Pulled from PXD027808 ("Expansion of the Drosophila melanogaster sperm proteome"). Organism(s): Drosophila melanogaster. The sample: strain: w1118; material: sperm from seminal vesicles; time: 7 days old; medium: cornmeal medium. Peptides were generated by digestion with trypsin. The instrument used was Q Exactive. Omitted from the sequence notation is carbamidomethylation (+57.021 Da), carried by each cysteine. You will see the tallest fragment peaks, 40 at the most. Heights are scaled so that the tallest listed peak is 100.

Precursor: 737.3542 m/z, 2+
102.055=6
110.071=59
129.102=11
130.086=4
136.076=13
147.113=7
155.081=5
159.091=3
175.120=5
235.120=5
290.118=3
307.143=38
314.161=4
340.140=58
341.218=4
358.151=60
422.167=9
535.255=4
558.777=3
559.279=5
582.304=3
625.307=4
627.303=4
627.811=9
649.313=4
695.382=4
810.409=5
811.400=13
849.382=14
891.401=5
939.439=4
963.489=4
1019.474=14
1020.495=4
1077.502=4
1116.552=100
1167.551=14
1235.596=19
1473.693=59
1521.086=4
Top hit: GYHPGIWQIDCK (prob. 0.99)
Molecular formula: C67H96N18O18S
Calculated mass: 1472.6871 Da
Cleavages seen: 8 of 11
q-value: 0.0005
Annotation:
110.071,immonium H
129.102,y1-H2O
130.086,y1-NH3
136.076,immonium Y
147.113,y1
155.081,int(PG)
159.091,immonium W
235.120,int(HP)
290.118,y2-NH3
307.143,y2
340.140,b3-H2O
358.151,b3
422.167,y3
535.255,y4
558.777,y9(2+)
582.304,int(PGIWQ)
625.307,b6
627.303,y10(2+)
695.382,int(PGIWQI)
811.400,b7
849.382,y6
939.439,b8
1116.552,y9
1167.551,b10
1235.596,y10-H2O
1473.693,precursor